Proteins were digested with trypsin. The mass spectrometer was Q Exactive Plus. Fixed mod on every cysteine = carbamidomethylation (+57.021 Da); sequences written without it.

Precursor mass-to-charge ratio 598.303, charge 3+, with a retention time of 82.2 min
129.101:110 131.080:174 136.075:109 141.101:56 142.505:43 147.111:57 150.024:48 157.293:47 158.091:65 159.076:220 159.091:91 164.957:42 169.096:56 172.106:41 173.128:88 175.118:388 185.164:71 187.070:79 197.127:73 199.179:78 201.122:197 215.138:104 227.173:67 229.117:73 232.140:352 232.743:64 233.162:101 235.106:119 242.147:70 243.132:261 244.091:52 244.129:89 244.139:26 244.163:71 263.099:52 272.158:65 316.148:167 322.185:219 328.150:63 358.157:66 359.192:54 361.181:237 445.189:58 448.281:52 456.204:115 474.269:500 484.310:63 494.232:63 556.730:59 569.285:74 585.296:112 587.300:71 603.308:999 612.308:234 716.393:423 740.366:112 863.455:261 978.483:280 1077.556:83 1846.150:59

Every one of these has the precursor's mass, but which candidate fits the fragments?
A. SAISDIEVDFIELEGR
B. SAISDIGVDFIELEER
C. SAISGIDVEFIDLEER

Option: A; peptide: SAISDIEVDFIELEGR.

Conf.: 0.99
Fragment annotation: y1 = 175.118; y2 = 232.140; y3 = 361.181; y4 = 474.269; y5 = 603.308; y6 = 716.393; y7 = 863.455; y8 = 978.483; y9 = 1077.556; b2 = 159.076; b3 = 272.158; b4 = 359.192; b6 = 587.300; y1-NH3 = 158.091; y5-H2O = 585.296; b5-H2O = 456.204; b6-H2O = 569.285; a2 = 131.080; a3 = 244.163; IS-CO internal = 173.128; EG internal = 187.070; IS internal = 201.122; IE-CO internal = 215.138; DI internal = 229.117; DF-CO internal = 235.106; IE internal = 243.132; DF internal = 263.099; ISD internal = 316.148; DIE internal = 358.157; SDIE internal = 445.189